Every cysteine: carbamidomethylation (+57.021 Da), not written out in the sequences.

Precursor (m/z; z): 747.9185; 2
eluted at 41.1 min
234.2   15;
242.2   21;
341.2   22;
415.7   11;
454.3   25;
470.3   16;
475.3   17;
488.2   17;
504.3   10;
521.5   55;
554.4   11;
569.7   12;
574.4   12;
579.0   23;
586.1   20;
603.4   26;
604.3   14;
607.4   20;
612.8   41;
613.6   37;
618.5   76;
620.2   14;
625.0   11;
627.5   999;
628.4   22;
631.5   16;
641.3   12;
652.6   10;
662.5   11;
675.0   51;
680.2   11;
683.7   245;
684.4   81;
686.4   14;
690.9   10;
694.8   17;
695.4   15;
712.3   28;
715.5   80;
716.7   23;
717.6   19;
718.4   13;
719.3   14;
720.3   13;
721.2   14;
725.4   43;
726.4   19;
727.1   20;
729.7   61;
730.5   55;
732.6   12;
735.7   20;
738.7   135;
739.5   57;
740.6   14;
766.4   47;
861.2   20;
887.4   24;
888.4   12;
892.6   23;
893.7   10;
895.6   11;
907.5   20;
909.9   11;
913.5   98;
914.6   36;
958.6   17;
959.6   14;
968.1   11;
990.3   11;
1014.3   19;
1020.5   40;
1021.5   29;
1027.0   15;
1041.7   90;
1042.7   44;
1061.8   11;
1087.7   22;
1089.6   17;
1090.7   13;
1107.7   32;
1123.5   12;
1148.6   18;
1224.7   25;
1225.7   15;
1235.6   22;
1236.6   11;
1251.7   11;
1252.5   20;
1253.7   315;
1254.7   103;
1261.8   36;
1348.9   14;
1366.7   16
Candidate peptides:
#1 KIPDKFYQQLSK, 99%
Formula: C70H111N17O19
Error: -1.2 ppm
Matched intensity: 61%
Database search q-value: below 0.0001
Species: Staphylococcus aureus
Order taken from the database: Q9-L10, S11-K12
Annotation: 627.5 -> y(10)++, 1253.7 -> y(10), 683.7 -> y(11)++, 738.7 -> precursor-H2O++, 1254.7 -> y(10) M+1, 913.5 -> y(7), 1041.7 -> y(8), 521.5 -> y(8)++, 766.4 -> y(6), 1042.7 -> y(8) M+1, 1020.5 -> b(8), 914.6 -> y(7) M+1, 1261.8 -> b(10), 1021.5 -> b(8) M+1, 603.4 -> y(5), 454.3 -> b(4), 579.0 -> y(9)++, 892.6 -> b(7), 1235.6 -> y(10)-H2O, 242.2 -> b(2), 893.7 -> b(7) M+1

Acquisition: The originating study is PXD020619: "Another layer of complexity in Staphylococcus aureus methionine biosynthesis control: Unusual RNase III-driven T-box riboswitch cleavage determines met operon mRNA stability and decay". Sampled organism(s): Staphylococcus aureus subsp. aureus str. Newman. Conditions of this sample: strain: Newman; material: cells; medium: chemically defined medium without methionine; treatment: methionine addition after methionine deprivation; dose: 10 mM methionine; time: 60 min after methionine addition; method: Orbitrap Elite, label-free. Peptides were generated by digestion with trypsin. Fragmentation by CID. Fragments were measured at unit resolution, so match them within 0.5 m/z.